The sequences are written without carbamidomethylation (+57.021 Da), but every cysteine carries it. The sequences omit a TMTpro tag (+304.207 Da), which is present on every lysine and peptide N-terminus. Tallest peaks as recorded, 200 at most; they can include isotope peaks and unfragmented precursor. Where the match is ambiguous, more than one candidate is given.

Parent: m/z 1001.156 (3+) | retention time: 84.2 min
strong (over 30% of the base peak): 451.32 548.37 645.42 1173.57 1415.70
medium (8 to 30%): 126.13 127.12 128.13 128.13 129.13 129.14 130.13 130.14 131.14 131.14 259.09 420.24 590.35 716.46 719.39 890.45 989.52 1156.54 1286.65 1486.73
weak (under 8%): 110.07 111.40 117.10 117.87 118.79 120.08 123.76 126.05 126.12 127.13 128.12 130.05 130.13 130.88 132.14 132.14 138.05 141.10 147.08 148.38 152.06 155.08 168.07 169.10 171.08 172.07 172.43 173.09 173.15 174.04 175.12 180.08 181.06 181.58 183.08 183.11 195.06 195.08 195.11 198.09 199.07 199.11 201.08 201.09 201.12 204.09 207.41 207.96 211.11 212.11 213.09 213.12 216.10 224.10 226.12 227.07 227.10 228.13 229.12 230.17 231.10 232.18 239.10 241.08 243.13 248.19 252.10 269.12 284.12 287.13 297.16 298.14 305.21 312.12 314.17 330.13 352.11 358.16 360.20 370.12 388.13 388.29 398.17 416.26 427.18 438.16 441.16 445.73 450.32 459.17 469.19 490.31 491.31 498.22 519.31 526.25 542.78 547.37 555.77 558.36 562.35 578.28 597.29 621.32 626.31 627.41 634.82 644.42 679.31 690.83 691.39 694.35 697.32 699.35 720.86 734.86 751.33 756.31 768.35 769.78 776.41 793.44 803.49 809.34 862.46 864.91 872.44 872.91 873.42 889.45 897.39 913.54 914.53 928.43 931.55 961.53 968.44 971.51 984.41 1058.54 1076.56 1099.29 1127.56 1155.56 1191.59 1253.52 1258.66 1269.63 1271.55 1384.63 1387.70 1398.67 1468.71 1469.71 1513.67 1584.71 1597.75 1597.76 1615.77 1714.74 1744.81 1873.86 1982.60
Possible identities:
* DVAEGNVS(+79.97)DLEAEEEVQSAPPK, probability 99%
Mods: phosphorylation on S8; Calculated mass: 3000.4462 Da; Backbone bonds with an ion: 17 of 21; Organism: Mus musculus; Measured neutral mass: 3000.446 Da
Fragment ions:
451.32  y1
548.37  y2
645.42  y3
716.46  y4
803.49  y5
931.55  y6
420.24  b1
519.31  b2
590.35  b3
719.39  b4
776.41  b5
890.45  b6
989.52  b7
1271.55  b9
1384.63  b10
1513.67  b11
1584.71  b12
627.41  y3-H2O
913.54  y6-H2O
914.53  y6-NH3
872.44  b6-H2O
971.51  b7-H2O
1058.54  b8-H3PO4
1173.57  b9-H3PO4
1286.65  b10-H3PO4
1415.70  b11-H3PO4
1486.73  b12-H3PO4
1615.77  b13-H3PO4
1744.81  b14-H3PO4
1873.86  b15-H3PO4
491.31  a2
562.35  a3
691.39  a4
862.46  a6
961.53  a7
141.10  int(AP-CO)
169.10  int(AP)
172.07  int(GN)
173.09  int(AE-CO)
183.08  int(AE-H2O)
195.11  int(PP)
198.09  int(QS-H2O)
201.09  int(AE)
201.12  int(DL-CO)
216.10  int(QS)
228.13  int(VQ)
229.12  int(DL)
231.10  int(EE-CO)
241.08  int(EE-H2O)
243.13  int(LE)
259.09  int(EE)
269.12  int(QSA-H2O)
287.13  int(QSA)
312.12  int(EAE-H2O)
330.13  int(EAE)
358.16  int(DLE)
370.12  int(EEE-H2O)
388.13  int(EEE)
459.17  int(EAEE)
305.21  whole tag
126.12  reporter
126.13  reporter
127.12  reporter
127.13  reporter
128.12  reporter
128.13  reporter
128.13  reporter
129.13  reporter
129.14  reporter
130.13  reporter
130.13  reporter
130.14  reporter
131.14  reporter
131.14  reporter
132.14  reporter
132.14  reporter

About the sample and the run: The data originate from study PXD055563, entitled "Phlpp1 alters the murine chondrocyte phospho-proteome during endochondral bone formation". Sample origin: Mus musculus. Recorded for this sample: material: chondrocytes; extract: phosphopeptide enriched (Fe-NTA); fraction: 04. The peptides come from proteins digested with trypsin. Data acquired on Orbitrap Fusion Lumos.